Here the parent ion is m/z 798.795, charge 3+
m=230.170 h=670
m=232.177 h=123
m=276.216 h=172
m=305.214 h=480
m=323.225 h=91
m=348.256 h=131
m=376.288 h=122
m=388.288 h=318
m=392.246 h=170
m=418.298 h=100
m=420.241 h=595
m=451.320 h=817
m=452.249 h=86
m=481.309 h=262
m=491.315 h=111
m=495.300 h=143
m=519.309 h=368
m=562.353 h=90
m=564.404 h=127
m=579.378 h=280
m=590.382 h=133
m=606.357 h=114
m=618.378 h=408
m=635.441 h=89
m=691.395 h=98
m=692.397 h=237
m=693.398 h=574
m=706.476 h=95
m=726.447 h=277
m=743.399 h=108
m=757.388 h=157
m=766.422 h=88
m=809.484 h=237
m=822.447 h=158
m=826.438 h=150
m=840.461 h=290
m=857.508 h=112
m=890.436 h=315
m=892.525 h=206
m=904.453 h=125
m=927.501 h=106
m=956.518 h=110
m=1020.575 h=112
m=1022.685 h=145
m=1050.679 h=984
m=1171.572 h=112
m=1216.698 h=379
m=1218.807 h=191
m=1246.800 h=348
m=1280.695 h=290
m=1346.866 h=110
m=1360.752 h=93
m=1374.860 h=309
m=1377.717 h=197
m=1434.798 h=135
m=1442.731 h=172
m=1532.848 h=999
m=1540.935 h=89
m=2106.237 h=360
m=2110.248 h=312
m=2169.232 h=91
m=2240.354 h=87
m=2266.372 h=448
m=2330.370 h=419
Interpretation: (tmtpro)-DVVK(tmtpro)PVQM(ox)M(ox)FQK(tmtpro)
Match probability: 0.99
Chemical formula: C89[13C]21H183N19[15N]6O28S2; Theoretical neutral mass: 2393.3632 Da; Matched intensity: 41%; Cleavages seen: 9 of 11; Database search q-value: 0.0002; Source protein: NK13 (Serpinb6b, O08804); Location: 194-205; Protein's organism: Mus musculus; Order not fixed by the main ion series: P5-V6
Identified fragments: 305.21 is intact tag, 392.25 is a1, 420.24 is b1, 451.32 is y1, 491.32 is a2, 519.31 is b2, 562.35 is y2-NH3, 579.38 is y2, 590.38 is a3, 618.38 is b3, 726.45 is y3, 809.48 is y4-CH4SO, 956.52 is y5-CH4SO, 1022.69 is a4, 1050.68 is b4, 1218.81 is a6, 1246.80 is b6, 1280.70 is y8-CH4SO, 1346.87 is a7, 1374.86 is b7

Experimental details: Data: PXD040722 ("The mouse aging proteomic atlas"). The sample originates from Mus musculus. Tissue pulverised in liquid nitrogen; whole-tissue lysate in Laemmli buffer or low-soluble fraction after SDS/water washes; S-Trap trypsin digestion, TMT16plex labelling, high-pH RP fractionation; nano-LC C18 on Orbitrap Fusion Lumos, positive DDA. The sample: strain: C57BL/6J; genotype: wild type; mixed in run: ages 6, 15, 24 and 30 months. Enzyme: trypsin. Instrument for these spectra: Orbitrap Fusion Lumos.